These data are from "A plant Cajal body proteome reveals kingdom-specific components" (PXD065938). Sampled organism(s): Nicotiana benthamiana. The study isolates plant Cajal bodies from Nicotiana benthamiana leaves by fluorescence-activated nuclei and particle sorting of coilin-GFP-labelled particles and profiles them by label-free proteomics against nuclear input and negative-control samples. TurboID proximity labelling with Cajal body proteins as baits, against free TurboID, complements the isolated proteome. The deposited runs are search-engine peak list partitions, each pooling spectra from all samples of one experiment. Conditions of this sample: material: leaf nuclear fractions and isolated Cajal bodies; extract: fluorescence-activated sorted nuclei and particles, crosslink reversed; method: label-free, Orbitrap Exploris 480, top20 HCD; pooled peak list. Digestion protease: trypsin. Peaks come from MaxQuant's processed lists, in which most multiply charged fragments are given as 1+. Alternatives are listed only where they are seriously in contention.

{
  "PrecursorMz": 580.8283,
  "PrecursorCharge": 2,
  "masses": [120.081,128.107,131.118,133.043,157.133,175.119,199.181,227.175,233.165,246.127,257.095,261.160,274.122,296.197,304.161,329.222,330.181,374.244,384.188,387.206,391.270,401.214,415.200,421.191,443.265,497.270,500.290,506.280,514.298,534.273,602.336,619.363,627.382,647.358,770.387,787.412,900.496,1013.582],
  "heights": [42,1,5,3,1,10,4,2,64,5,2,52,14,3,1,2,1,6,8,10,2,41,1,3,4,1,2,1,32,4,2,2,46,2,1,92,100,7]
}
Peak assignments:
ion	m/z
Imm-F	120.081
Imm-C(cam)	133.043
y1	175.119
internal-LL-CO	199.181
internal-LL	227.175
a2	233.165
internal-LC[Carbamidomethyl]-CO	246.127
b2	261.160
internal-LC[Carbamidomethyl]	274.122
y2	304.161
b3	374.244
y3-NH3	384.188
internal-LLC[Carbamidomethyl]	387.206
y3	401.214
y4-NH3	497.270
internal-LLC[Carbamidomethyl]L	500.290
a4	506.280
y4	514.298
b4	534.273
a5	619.363
y5	627.382
b5	647.358
y6-NH3	770.387
y6	787.412
y7	900.496
y8	1013.582
Candidate sequences:
1. FLLC[Carbamidomethyl]LLPER	moderate
2. FLLC[Carbamidomethyl]ILPER	very weak
Measured neutral mass: 1159.642 Da